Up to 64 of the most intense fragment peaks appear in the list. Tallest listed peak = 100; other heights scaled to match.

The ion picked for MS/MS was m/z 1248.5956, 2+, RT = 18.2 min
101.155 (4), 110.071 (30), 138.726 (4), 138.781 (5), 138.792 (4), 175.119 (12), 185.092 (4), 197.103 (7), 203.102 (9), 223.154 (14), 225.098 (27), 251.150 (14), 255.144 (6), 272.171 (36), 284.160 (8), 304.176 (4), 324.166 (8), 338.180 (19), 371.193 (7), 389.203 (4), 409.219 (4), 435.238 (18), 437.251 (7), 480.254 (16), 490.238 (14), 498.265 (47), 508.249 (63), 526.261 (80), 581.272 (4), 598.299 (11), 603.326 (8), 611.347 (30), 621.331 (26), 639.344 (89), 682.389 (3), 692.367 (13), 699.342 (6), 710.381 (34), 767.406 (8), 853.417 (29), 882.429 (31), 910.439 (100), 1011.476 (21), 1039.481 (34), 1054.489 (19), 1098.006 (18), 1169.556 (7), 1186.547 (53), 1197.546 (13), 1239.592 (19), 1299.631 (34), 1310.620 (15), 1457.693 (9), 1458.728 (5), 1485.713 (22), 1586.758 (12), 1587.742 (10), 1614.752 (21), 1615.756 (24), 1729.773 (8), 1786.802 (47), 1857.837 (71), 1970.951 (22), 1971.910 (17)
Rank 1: TTVSHIAGDEWLFEGPGTYYPR
ID confidence: almost certain
Modifications: none; Formula: C115H162N28O35; Intensity explained: 92%; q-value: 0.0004; Source protein: Major vault protein beta (mvpB, P54659); Order not fixed by the main ion series: P16-G17
Interpreted peaks:
m/z 175.119: y1 +R
m/z 272.171: y2 +P
m/z 435.238: y3 +Y
m/z 598.299: y4 +Y
m/z 699.342: y5 +T
m/z 853.417: y7 +PG
m/z 910.439: y8 +G
m/z 1039.481: y9 +E
m/z 1186.547: y10 +F
m/z 1299.631: y11 +L
m/z 1485.713: y12 +W
m/z 1614.752: y13 +E
m/z 1729.773: y14 +D
m/z 1786.802: y15 +G
m/z 1857.837: y16 +A
m/z 1054.489: y18 2+ +HI
m/z 1098.006: y19 2+ +S
m/z 203.102: b2 +TT
m/z 389.203: b4 +VS
m/z 526.261: b5 +H
m/z 639.344: b6 +I
m/z 710.381: b7 +A
m/z 767.406: b8 +G
m/z 882.429: b9 +D
m/z 1011.476: b10 +E
m/z 1197.546: b11 +W
m/z 1310.620: b12 +L
m/z 1457.693: b13 +F
m/z 1586.758: b14 +E
m/z 255.144: y2-NH3
m/z 581.272: y4-NH3
m/z 185.092: b2-H2O
m/z 284.160: b3-H2O
m/z 371.193: b4-H2O
m/z 508.249: b5-H2O
m/z 621.331: b6-H2O
m/z 692.367: b7-H2O
m/z 498.265: a5
m/z 611.347: a6
m/z 682.389: a7
m/z 1169.556: a11
m/z 1239.592: precursor-H2O 2+
m/z 197.103: internal SH-CO
m/z 223.154: internal HI-CO
m/z 225.098: internal SH
m/z 251.150: internal HI
m/z 324.166: internal VSH
m/z 338.180: internal SHI
m/z 409.219: internal SHIA
m/z 437.251: internal VSHI
m/z 110.071: immonium H
m/z 1615.756: y13 isotope

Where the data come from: Species listed for the study: Dictyostelium discoideum and Salmonella enterica subsp. enterica serovar Typhimurium str. 14028S. Protease for the digest: trypsin. These are HCD spectra acquired on Q Exactive.